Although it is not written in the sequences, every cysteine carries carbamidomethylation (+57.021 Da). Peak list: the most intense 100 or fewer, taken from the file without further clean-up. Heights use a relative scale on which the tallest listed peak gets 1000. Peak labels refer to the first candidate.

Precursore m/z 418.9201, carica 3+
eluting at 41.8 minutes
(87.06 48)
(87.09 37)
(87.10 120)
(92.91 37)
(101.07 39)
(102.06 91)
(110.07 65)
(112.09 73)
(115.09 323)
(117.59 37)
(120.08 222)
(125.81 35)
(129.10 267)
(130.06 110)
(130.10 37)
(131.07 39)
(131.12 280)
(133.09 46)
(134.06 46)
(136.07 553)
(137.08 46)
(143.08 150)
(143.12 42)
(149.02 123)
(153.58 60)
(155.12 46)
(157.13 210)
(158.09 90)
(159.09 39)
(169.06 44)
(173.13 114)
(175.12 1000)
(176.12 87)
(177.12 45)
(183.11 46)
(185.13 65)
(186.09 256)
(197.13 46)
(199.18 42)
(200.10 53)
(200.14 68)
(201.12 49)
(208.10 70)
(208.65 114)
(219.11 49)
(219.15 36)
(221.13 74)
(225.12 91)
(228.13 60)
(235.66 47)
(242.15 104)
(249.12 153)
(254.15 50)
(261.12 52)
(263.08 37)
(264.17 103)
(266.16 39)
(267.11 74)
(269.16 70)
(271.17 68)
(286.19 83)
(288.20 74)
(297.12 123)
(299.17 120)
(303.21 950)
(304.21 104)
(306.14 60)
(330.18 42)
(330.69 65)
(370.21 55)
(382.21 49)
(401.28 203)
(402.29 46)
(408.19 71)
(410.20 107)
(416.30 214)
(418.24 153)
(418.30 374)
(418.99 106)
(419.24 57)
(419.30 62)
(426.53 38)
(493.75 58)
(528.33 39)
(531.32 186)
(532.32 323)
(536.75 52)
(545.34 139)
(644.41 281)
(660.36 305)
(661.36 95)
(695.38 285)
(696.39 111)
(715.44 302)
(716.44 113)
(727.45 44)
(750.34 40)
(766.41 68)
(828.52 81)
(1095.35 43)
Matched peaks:
y1 175.12
y2 303.21
y6 715.44
y5 644.41
y4 531.32
int(ANL) 299.17
b4-NH3 410.20
b2 242.15
y2 M+1 304.21
b2-NH3 225.12
y1-NH3 158.09
y1 M+1 176.12
y2-NH3 286.19
y7 828.52
Imm-R-NH3 112.09
int(ANLA) 370.21
Imm-N 87.06
y4++ 266.16
Imm-Q 101.07
Candidates: {"LQANLAIIDKR": "95%"}
PTMs: none; Formula: C55H99N17O16; Precursor mass error: -5.6 ppm; Explained intensity: 31%; Protein match: Ribose-phosphate pyrophosphokinase (prsA, A0A0K2G8Y7); Protein positions: 184-194; Protein's organism: Nitrospira moscoviensis; Order taken from the database: L1-Q2, A3-N4, I8-D9
Likely co-fragmented peptide: AAYMLIR (2+), giving b2 143.08, y2 288.20, b3 306.14, y3 401.28, y4 532.32, y5 695.38

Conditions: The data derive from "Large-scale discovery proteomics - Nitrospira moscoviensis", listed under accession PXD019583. The biological material was derived from Nitrospira moscoviensis. Proteolysis was carried out with trypsin. Data were collected on Q Exactive.